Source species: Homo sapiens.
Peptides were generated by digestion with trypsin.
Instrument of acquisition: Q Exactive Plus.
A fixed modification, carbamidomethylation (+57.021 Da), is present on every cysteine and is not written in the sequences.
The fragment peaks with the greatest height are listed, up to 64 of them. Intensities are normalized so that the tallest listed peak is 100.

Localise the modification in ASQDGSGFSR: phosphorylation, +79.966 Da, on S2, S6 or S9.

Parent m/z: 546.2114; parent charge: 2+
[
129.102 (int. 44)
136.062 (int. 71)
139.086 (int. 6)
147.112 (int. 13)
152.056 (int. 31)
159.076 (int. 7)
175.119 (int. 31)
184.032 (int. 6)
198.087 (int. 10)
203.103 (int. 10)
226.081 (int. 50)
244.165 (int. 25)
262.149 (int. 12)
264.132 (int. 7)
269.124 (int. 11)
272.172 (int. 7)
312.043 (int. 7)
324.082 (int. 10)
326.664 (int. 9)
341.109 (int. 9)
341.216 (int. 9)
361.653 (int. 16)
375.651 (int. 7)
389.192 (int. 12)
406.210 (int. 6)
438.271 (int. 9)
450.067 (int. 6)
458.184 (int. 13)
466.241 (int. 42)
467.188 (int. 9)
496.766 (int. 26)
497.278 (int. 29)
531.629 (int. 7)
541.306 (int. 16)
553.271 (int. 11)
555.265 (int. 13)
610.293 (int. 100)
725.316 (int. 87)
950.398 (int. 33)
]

AS[+79.9663]QDGSGFSR, modified at S2. On the basis of y(5) at 553.271, y(6) at 610.293 and y(7) at 725.316, the site that fits is S2, not S6. On the basis of y(4) at 466.241, y(6) at 610.293 and y(7) at 725.316, the site that fits is S2, not S9.

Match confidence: secure, 99%
Annotated peaks: y(6) = 610.293, y(7) = 725.316, y(4) = 466.241, y(1) = 175.119, y(2) = 262.149, b(3)-H3PO4 = 269.124, y(5) = 553.271